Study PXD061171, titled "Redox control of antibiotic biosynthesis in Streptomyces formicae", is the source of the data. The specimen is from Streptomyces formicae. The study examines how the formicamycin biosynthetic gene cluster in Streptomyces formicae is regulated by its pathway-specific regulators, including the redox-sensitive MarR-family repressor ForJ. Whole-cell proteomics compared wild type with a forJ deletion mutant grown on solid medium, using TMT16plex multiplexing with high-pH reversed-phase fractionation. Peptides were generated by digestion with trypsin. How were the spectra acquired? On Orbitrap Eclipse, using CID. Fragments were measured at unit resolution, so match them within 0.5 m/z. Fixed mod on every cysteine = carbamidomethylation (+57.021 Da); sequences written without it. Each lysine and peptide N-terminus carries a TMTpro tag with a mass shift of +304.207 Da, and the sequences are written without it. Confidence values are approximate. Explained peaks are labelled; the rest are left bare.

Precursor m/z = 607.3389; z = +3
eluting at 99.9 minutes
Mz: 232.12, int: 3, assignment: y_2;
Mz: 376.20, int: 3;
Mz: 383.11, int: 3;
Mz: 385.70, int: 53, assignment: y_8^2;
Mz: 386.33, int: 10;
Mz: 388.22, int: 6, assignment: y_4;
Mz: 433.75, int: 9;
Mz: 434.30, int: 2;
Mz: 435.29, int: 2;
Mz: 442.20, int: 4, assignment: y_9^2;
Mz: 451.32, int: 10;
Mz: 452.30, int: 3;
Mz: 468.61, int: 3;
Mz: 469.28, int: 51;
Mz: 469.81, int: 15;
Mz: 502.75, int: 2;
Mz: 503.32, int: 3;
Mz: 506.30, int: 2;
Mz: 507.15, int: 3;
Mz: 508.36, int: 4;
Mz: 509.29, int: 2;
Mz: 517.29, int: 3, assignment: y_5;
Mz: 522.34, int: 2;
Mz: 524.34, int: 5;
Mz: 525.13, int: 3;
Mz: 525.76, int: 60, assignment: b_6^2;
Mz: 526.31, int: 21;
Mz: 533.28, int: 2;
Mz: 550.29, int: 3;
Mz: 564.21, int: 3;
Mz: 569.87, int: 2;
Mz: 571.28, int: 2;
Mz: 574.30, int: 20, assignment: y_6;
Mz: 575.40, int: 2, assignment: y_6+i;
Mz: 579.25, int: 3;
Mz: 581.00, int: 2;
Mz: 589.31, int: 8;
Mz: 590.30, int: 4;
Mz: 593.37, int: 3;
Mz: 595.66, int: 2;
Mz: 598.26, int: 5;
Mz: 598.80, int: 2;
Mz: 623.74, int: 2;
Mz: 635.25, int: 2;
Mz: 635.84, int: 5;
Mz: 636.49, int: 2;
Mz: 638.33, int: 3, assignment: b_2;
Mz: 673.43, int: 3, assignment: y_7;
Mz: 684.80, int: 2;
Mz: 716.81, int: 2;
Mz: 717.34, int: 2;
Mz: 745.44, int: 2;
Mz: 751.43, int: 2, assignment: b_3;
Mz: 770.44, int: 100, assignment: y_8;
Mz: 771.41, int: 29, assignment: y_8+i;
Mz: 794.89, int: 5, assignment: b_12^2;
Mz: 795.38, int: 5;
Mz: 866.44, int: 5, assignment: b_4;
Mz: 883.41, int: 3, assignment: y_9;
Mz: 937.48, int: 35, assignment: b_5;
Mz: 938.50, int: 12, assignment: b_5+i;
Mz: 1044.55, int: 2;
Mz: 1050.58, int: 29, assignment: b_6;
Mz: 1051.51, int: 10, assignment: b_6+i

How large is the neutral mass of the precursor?
1818.995 Da, i.e. (m/z − 1.00728) × 3.

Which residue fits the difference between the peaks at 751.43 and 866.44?
Gap 115.01: aspartate (D), residue mass 115.03.

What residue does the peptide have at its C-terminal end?
Arginine, symbol R.

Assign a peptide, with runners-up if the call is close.
FWLDALPVGEGVGR (near certain)

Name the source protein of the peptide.
Malonyl CoA-acyl carrier protein transacylase (KY5_7336, A0A291QLK1), residues 897 to 910.

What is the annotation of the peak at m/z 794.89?
The ion observed at m/z 794.89 is b_12^2. It represents the first 12 residues (FWLDALPVGEGV), charge 2+.